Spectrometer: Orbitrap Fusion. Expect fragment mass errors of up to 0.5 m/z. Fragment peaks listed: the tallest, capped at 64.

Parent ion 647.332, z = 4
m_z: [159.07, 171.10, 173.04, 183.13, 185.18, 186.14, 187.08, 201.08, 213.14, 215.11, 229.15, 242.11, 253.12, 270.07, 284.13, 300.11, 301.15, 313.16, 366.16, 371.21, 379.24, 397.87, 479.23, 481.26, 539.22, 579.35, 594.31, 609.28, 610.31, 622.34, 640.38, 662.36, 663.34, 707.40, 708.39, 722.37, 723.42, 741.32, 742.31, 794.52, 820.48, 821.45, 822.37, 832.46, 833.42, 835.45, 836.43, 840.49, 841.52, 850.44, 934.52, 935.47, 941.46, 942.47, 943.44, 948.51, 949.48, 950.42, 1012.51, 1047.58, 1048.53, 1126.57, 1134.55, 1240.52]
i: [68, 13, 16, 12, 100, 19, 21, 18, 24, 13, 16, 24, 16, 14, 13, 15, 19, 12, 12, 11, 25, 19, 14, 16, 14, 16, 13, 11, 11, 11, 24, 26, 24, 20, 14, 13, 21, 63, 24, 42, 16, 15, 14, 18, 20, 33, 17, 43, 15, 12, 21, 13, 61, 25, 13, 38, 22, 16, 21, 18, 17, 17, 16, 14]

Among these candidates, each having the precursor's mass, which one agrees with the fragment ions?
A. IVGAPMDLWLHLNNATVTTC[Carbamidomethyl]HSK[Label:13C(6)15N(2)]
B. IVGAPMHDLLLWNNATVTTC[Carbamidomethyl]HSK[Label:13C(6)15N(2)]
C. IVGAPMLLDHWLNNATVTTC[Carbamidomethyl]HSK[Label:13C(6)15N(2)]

B, that is, IVGAPMHDLLLWNNATVTTC[Carbamidomethyl]HSK[Label:13C(6)15N(2)].

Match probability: 99%
Ion assignments: {"imm. W": 159.07, "a_2": 185.18, "b_2": 213.14, "y_2 or a_3": 242.11, "b_3 or y_4++": 270.07, "y_6++": 371.21, "y_3": 379.24, "y_4": 539.22, "y_5-H2O": 622.34, "y_5": 640.38, "y_6": 741.32, "y_6 13C": 742.31, "y_7": 840.49, "y_7 13C": 841.52, "b_9": 934.52, "b_9 13C": 935.47, "y_8": 941.46, "y_8 13C": 942.47, "y_9": 1012.51, "b_10": 1047.58, "y_10": 1126.57, "y_11": 1240.52}